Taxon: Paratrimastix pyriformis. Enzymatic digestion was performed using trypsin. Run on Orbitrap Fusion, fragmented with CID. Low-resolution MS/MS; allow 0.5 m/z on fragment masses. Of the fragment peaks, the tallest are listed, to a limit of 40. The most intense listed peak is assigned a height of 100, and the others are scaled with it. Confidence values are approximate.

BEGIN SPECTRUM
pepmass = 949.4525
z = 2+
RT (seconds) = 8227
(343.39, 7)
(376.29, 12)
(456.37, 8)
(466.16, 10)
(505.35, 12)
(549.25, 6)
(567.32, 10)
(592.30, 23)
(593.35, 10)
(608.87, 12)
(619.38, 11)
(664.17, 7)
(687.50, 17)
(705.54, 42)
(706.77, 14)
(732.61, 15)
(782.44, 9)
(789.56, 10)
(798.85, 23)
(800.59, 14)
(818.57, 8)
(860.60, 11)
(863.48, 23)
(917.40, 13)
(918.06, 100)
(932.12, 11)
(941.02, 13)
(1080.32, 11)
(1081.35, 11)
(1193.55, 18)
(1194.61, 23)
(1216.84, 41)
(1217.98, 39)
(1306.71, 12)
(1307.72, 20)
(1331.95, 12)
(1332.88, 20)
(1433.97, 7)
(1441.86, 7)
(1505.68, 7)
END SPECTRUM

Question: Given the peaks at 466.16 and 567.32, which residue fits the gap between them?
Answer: The peaks are 101.16 apart, matching threonine (T) with residue mass 101.05.

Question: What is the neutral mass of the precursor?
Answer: Applying (m/z − 1.00728) × 2 yields 1896.890 Da.

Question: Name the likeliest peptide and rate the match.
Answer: [Acetyl]-MEYTDPDDAILSEK[TMT6plex] (99%)

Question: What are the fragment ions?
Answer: 376.29 (y1), 466.16 (b3), 505.35 (y2), 549.25 (b4-H2O), 567.32 (b4), 592.30 (y3), 593.35 (y3 isotope), 608.87 (y9^2+), 664.17 (b5-H2O), 687.50 (y4-H2O), 705.54 (y4), 789.56 (y12-H2O^2+), 798.85 (y12^2+), 800.59 (y5-H2O), 818.57 (y5), 1080.32 (b9), 1193.55 (b10), 1216.84 (y9), 1217.98 (y9 isotope), 1306.71 (b11), 1331.95 (y10), 1505.68 (b13-NH3)

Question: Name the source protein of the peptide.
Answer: ODAD1 central coiled coil region domain-containing protein (PAPYR_2210, A0ABQ8UTX8), residues 1 to 14.

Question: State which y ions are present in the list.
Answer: y1, y2, y3, y4, y5, y9, y10 and y12.